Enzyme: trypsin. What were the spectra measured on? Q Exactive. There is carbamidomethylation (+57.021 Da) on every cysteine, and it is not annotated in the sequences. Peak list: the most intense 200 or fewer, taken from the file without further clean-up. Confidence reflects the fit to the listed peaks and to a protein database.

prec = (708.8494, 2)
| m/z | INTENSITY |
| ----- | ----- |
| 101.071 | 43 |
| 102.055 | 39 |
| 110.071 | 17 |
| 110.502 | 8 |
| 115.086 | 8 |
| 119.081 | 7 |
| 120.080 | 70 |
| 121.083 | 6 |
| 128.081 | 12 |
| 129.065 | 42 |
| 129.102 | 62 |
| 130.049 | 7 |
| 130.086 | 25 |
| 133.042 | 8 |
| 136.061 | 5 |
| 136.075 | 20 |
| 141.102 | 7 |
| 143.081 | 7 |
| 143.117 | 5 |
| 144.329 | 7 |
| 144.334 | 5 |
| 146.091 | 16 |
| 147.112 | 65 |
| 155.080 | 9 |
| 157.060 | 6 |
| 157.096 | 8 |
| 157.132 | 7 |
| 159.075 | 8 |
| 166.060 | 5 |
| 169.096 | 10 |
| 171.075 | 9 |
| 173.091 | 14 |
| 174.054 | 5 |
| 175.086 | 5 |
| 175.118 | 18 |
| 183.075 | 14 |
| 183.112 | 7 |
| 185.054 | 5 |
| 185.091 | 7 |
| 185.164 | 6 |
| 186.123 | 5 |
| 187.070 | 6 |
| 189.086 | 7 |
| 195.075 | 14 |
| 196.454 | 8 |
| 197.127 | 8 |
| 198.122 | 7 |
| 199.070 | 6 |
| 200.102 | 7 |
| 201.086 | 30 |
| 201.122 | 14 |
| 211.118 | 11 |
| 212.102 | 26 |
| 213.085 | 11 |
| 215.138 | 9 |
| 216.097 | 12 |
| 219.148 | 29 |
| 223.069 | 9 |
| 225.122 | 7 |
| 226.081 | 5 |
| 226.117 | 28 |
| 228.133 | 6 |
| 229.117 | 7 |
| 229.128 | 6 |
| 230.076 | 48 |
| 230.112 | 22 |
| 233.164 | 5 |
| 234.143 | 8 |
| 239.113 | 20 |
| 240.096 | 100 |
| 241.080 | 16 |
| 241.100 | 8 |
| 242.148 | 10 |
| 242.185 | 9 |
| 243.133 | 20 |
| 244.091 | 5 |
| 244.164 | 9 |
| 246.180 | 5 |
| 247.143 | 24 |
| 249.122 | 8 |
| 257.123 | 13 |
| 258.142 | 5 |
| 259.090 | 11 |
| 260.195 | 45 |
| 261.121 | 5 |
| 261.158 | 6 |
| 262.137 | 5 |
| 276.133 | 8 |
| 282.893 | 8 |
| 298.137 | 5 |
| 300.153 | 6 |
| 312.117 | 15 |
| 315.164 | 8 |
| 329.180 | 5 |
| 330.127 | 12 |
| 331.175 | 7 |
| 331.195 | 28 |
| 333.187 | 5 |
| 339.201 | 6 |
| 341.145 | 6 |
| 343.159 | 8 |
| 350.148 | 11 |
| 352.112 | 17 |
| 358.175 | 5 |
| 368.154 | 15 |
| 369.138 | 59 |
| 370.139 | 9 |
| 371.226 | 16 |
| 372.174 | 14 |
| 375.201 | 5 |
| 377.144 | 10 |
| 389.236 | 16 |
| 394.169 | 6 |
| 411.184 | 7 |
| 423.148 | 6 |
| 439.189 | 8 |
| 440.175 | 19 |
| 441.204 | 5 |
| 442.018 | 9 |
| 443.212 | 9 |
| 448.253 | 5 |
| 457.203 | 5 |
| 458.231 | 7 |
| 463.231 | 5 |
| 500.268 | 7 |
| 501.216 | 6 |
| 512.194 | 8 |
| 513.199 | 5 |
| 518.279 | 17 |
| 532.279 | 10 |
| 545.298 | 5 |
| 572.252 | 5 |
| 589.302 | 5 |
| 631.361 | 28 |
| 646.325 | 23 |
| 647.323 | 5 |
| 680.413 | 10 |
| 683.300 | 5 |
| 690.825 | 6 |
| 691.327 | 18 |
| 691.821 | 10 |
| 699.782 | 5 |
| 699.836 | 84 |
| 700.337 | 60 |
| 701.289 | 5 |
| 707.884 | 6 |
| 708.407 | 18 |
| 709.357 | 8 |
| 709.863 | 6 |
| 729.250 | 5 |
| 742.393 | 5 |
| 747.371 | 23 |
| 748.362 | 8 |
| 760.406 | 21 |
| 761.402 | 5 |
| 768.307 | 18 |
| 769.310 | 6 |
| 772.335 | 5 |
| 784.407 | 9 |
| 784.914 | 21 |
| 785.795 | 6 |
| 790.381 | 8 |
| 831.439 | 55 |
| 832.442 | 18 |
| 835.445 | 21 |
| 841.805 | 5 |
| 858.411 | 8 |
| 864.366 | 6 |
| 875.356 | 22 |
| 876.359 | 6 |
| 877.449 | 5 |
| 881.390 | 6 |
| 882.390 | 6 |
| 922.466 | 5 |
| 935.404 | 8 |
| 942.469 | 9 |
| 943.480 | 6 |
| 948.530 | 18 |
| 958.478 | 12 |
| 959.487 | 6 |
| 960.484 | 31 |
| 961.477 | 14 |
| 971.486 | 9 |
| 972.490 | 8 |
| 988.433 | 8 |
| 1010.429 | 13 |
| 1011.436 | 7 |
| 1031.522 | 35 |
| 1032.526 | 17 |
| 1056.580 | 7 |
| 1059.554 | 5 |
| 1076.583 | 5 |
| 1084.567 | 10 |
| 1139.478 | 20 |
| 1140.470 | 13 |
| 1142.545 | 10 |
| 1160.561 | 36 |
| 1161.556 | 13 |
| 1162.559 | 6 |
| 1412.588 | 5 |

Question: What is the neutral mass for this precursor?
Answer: With 1.00728 as the proton mass, (m/z − 1.00728) × 2 = 1415.684 Da.

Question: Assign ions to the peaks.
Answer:
101.071 a1+
102.055 immonium E
129.102 y1-H2O+
130.086 y1-NH3+
147.112 y1+
173.091 internal EA-CO
183.075 internal EA-H2O
201.086 internal EA
215.138 internal EL-CO
225.122 internal EL-H2O
229.128 a2+
239.113 b2-H2O+
240.096 b2-NH3+
241.080 internal EE-H2O
241.100 b2-NH3+ iso1
242.185 y2-H2O+
243.133 internal EL
257.123 b2+
259.090 internal EE
260.195 y2+
312.117 internal EAE-H2O
330.127 internal EAE
368.154 b3-H2O+
369.138 b3-NH3+
370.139 b3-NH3+ iso1
371.226 y3-H2O+
372.174 internal ELE
389.236 y3+
439.189 b4-H2O+
440.175 b4-NH3+
443.212 internal EAEL
457.203 b4+
500.268 y4-H2O+
501.216 internal ELEE
518.279 y4+
631.361 y5+
699.836 p-H2O++
700.337 p-H2O++ iso1
742.393 y6-H2O+
760.406 y6+
768.307 b7-H2O+
769.310 b7-H2O+ iso1
831.439 y7+
832.442 y7+ iso1
881.390 b8-H2O+
882.390 b8-H2O+ iso1
942.469 y8-H2O+
943.480 y8-H2O+ iso1
960.484 y8+
1010.429 b9-H2O+
1011.436 b9-H2O+ iso1
1031.522 y9+
1032.526 y9+ iso1
1139.478 b10-H2O+
1142.545 y10-H2O+
1160.561 y10+
1161.556 y10+ iso1
1162.559 y10+ iso2

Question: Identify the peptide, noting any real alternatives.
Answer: QQEAEAELEELK
Confidence: high
Competing matches: n/a

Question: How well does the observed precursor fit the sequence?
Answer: The calculated m/z comes out at 708.8463, for an error of +4.4 ppm.